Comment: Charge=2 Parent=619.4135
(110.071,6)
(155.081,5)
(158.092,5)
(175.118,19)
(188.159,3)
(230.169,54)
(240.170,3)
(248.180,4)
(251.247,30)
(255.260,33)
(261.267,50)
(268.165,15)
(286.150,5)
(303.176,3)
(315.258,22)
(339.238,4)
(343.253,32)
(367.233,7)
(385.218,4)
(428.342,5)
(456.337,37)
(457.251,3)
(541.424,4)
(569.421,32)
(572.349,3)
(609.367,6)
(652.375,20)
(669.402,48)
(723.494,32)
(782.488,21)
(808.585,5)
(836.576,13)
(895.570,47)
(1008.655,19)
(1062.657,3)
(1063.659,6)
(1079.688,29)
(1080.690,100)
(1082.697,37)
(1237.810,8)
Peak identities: 175.118 y1 | 303.176 y3 | 572.349 y6 | 669.402 y7 | 782.488 y8 | 895.570 y9 | 343.253 b1 | 456.337 b2 | 569.421 b3 | 723.494 b5 | 836.576 b6 | 158.092 y1-NH3 | 286.150 y3-NH3 | 385.218 y4-NH3 | 652.375 y7-NH3 | 315.258 a1 | 428.342 a2 | 541.424 a3 | 808.585 a6 | 1237.810 prec | 155.081 int PG | 268.165 int IPG | 367.233 int PGIV | 230.169 tag ion
Peptide call: (tmt)-IIIPGIVGAR (confidence 0.99)
Modifications: a TMT 6/10/11-plex tag on the N-terminus; Calculated monoisotopic mass: 1236.8121 Da; Bonds covered: 8 of 9; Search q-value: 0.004; Protein's organism: Mytilus galloprovincialis; Measured neutral mass: 1236.812 Da; Residues the ladder does not order: G8-A9

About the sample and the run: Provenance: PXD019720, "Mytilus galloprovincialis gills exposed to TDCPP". Organism of origin: Mytilus galloprovincialis. The sample: run type: fraction series; material: gills; mixed conditions: control, solvent control (acetone) and TDCPP 10 µg/L at 7 and 28 days; extract: high pH reversed-phase peptide fraction; fraction: fraction 8. Proteins were subjected to digestion with trypsin. Note that the instrument was LTQ Orbitrap Elite.